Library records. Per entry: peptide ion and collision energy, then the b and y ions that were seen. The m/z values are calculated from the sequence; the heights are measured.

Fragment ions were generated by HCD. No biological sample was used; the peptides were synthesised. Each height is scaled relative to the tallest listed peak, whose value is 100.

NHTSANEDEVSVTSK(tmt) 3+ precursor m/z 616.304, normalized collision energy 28
252.109 8 "b2"
376.276 25 "y1"
435.173 6 "b8^2"
463.308 54 "y2"
499.694 15 "b9^2"
511.226 4 "b5"
549.228 4 "b10^2"
564.355 100 "y3"
592.744 10 "b11^2"
625.269 6 "b6"
663.424 18 "y4"
750.456 32 "y5"
754.311 6 "b7"
869.338 11 "b8"
998.381 34 "b9"
1097.449 8 "b10"
1184.481 5 "b11"

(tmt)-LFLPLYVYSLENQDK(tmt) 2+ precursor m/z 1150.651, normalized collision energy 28
343.254 21 "b1"
376.276 32 "y1"
490.323 37 "b2"
491.303 7 "y2"
603.407 100 "b3"
619.361 4 "y3"
700.460 2 "b4"
733.404 11 "y4"
813.544 12 "b5"
849.451 3 "y12^2"
862.447 8 "y5"
905.993 2 "y13^2"
975.531 5 "y6"
976.607 12 "b6"
1062.563 12 "y7"
1075.675 14 "b7"
1225.626 17 "y8"
1238.739 6 "b8"
1324.695 10 "y9"
1438.855 1 "b10"
1487.758 5 "y10"
1567.897 3 "b11"
1600.842 2 "y11"
1697.895 27 "y12"
1810.979 4 "y13"
1958.047 2 "y14"

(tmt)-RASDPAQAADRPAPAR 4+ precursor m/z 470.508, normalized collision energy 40
172.108 3 "y3^2"
175.119 34 "y1"
193.639 8 "b1^2"
229.158 4 "b2^2"
246.156 3 "y2"
256.153 2 "y5^2"
272.674 9 "b3^2"
330.187 100 "b4^2"
334.204 20 "y6^2"
343.209 10 "y3"
378.714 4 "b5^2"
386.271 1 "b1"
414.246 9 "y4"
427.236 3 "y8^2"
462.754 6 "y9^2"
478.262 14 "b7^2"
489.262 1 "b12^3"
511.299 35 "y5"
512.941 2 "b13^3"
513.780 5 "b8^2"
526.783 9 "y10^2"
544.340 5 "b3"
545.292 1 "b14^3"
549.299 3 "b9^2"
562.302 7 "y11^2"
568.971 1 "b15^3"
606.812 4 "b10^2"
610.828 31 "y12^2"
659.367 11 "b4"
667.400 3 "y6"
782.427 1 "y7"
827.457 3 "b6"

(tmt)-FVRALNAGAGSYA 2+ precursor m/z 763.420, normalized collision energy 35
253.118 77 "y2"
340.150 4 "y3"
377.239 21 "b1"
397.172 2 "y4"
465.790 19 "b6^2"
476.307 16 "b2"
501.308 10 "b7^2"
525.230 3 "y6"
529.819 48 "b8^2"
565.338 43 "b9^2"
593.848 99 "b10^2"
632.408 9 "b3"
637.364 100 "b11^2"
703.445 5 "b4"
718.896 30 "b12^2"
816.529 8 "b5"
930.572 13 "b6"
1001.609 6 "b7"
1050.533 3 "y11"
1058.631 15 "b8"
1129.668 10 "b9"
1149.601 8 "y12"
1186.689 17 "b10"
1273.721 18 "b11"

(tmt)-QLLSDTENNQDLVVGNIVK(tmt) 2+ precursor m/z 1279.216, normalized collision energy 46
358.229 100 "b1"
376.276 20 "y1"
471.313 45 "b2"
475.344 9 "y2"
584.397 21 "b3"
588.428 2 "y3"
671.429 7 "b4"
759.493 2 "y5"
786.456 22 "b5"
858.561 1 "y6"
887.504 4 "b6"
1016.546 4 "b7"
1130.589 2 "b8"

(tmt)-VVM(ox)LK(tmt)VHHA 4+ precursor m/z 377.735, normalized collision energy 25
227.114 49 "y2"
232.124 5 "y4^2"
329.239 53 "b1"
360.878 3 "y7^3"
364.173 17 "y3"
410.753 53 "y5^2"
428.307 100 "b2"
463.241 24 "y4"
467.295 73 "y6^2"
473.628 6 "b8^3"
523.346 12 "b5^2"
540.813 19 "y7^2"
572.880 5 "b6^2"
575.342 43 "b3"
641.409 11 "b7^2"

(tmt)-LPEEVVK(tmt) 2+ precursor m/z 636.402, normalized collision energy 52
343.254 100 "b1"
376.276 94 "y1"
440.307 6 "b2"
475.344 41 "y2"
569.350 16 "b3"
574.413 11 "y3"
698.392 14 "b4"
703.455 5 "y4"
797.461 2 "b5"
832.498 3 "y5"
929.551 4 "y6"

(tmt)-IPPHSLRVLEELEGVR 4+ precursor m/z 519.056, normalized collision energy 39
175.119 13 "y1"
274.187 2 "y2"
331.209 25 "y3"
337.713 8 "b4^2"
343.254 100 "b1"
344.217 4 "b7^3"
377.240 2 "b8^3"
381.229 3 "b5^2"
414.934 2 "b9^3"
440.307 8 "b2"
457.949 6 "b10^3"
460.251 24 "y4"
500.963 8 "b11^3"
512.955 1 "y13^3"
515.822 3 "b7^2"
537.360 3 "b3"
565.356 2 "b8^2"
573.336 12 "y5"
577.656 2 "y15^3"
600.341 1 "y10^2"
621.898 2 "b9^2"
656.883 7 "y11^2"
686.419 8 "b10^2"
700.399 50 "y12^2"
702.378 6 "y6"
750.940 16 "b11^2"
768.928 18 "y13^2"
807.482 2 "b12^2"
817.455 4 "y14^2"
831.421 3 "y7"
865.981 1 "y15^2"
944.505 1 "y8"
1043.573 2 "y9"

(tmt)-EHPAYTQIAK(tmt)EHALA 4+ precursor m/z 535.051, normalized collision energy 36
203.139 4 "y2"
248.639 9 "b2^2"
297.166 10 "b3^2"
332.684 28 "b4^2"
359.213 29 "b1"
411.235 4 "y4"
414.216 10 "b5^2"
464.740 9 "b6^2"
496.272 100 "b2"
528.769 26 "b7^2"
533.308 16 "b10^3"
541.332 2 "y8^2"
547.977 5 "y13^3"
576.322 19 "b11^3"
585.311 8 "b8^2"
593.324 2 "b3"
605.361 2 "y9^2"
620.830 3 "b9^2"
622.009 2 "b12^3"
655.885 6 "y10^2"
664.362 7 "b4"
737.417 11 "y11^2"
772.935 4 "y12^2"
827.425 3 "b5"
863.980 4 "b11^2"
897.536 2 "y6"
928.473 3 "b6"
968.573 4 "y7"
1081.657 2 "y8"

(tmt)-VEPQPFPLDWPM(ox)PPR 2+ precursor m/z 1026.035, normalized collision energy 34
175.119 3 "y1"
272.172 1 "y2"
329.239 38 "b1"
369.224 14 "y3"
458.281 100 "b2"
555.334 5 "b3"
562.781 1 "y9^2"
613.313 4 "y5"
683.393 29 "b4"
780.445 2 "b5"
799.392 24 "y6"
914.419 1 "y7"
927.514 10 "b6"
1124.556 3 "y9"
1137.651 1 "b8"
1252.677 17 "b9"
1368.677 2 "y11"
1438.757 1 "b10"
1593.788 2 "y13"

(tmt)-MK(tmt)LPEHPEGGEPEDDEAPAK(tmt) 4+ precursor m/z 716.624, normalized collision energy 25
272.686 65 "y3^2"
308.205 10 "y4^2"
376.276 11 "y1"
416.280 1 "b3^2"
447.313 12 "y2"
529.328 1 "b5^2"
544.366 100 "y3"
555.301 3 "b11^3"
587.652 2 "b12^3"
597.857 10 "b6^2"
600.801 4 "y9^2"
615.403 12 "y4"
630.666 7 "b13^3"
669.008 9 "b14^3"
707.351 40 "b15^3"
710.905 3 "b8^2"
739.416 1 "b9^2"
750.365 76 "b16^3"
767.926 2 "b10^2"
774.044 49 "b17^3"
832.448 34 "b11^2"
835.391 1 "y14^2"
859.472 1 "y6"
945.495 7 "b13^2"
974.499 1 "y7"
1003.009 7 "b14^2"
1060.522 9 "b15^2"
1125.043 14 "b16^2"
1160.562 33 "b17^2"
1194.707 2 "b6"

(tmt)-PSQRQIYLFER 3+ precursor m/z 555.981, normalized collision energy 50
175.119 100 "y1"
226.119 12 "y3^2"
304.162 9 "y2"
349.711 18 "b4^2"
413.740 22 "b5^2"
414.255 28 "b2"
451.230 10 "y3"
470.282 11 "b6^2"
542.314 16 "b3"
551.814 7 "b7^2"
564.314 11 "y4"
698.415 8 "b4"
727.377 16 "y5"
840.461 6 "y6"
939.557 4 "b6"
968.520 3 "y7"
1102.621 3 "b7"

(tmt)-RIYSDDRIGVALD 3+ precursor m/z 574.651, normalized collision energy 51
134.045 21 "y1"
193.639 36 "b1^2"
247.129 16 "y2"
250.181 2 "b2^2"
331.713 7 "b3^2"
375.229 6 "b4^2"
386.271 28 "b1"
417.234 3 "y4"
432.742 68 "b5^2"
474.256 15 "y5"
490.256 100 "b6^2"
499.355 4 "b2"
568.307 15 "b7^2"
624.849 5 "b8^2"
653.359 14 "b9^2"
662.419 2 "b3"
702.893 4 "b10^2"
743.441 4 "y7"
749.451 3 "b4"
858.468 4 "y8"
864.478 23 "b5"
979.505 30 "b6"